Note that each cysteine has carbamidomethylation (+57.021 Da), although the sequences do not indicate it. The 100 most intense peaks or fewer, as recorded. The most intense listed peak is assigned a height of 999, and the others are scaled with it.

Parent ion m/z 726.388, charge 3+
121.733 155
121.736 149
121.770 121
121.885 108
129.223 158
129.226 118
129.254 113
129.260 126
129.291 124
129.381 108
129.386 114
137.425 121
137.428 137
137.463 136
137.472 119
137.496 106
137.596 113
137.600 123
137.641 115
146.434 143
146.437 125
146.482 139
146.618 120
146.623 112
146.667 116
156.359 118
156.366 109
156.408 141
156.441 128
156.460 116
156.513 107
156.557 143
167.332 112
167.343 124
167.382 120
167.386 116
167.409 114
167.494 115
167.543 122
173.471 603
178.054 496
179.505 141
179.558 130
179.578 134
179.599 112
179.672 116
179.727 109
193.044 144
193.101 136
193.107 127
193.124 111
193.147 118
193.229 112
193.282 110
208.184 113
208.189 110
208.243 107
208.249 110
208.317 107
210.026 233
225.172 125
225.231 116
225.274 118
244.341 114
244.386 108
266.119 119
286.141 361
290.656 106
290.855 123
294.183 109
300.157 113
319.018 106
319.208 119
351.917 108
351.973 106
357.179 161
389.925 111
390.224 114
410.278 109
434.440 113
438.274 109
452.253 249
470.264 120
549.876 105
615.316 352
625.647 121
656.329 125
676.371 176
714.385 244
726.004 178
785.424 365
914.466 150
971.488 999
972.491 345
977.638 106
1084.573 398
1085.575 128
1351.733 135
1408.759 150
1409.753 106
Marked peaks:
971.488  y9+
1084.573  y10+
785.424  y7+
286.141  b3+
615.316  y5+
972.491  y9+ isotope
452.253  y4+
714.385  y6+
676.371  y13++
357.179  int. DALG
1408.759  y14+
914.466  y8+
1351.733  y13+
1085.575  y10+ isotope
656.329  b7+
470.264  b5+
300.157  int. LAD
294.183  y2+
438.274  int. PGLLG
1409.753  y14+ isotope
Proposed peptides:
1) GDILADALGPGLLGEAVYSAFK | confident, 99%
Formula: C100H157N23O31 | Backbone bonds with an ion: 13 of 21 | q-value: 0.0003 | Measured neutral mass: 2176.142 Da | Peptide ends: one end was not made by the enzyme | Residues the ladder does not order: G1-I3, L4-A5, D6-A7, P10-L12, S19-A20, F21-K22

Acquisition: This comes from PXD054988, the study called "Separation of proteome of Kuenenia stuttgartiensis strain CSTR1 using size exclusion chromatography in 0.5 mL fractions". Species sampled: Candidatus Kuenenia stuttgartensis. Sample conditions: run type: fraction series; strain: CSTR1; material: cell extract; extract: size exclusion fraction F3 (0.5 mL); fraction: F3. The digestion used trypsin. The instrument was Orbitrap Fusion, and the fragmentation method was HCD.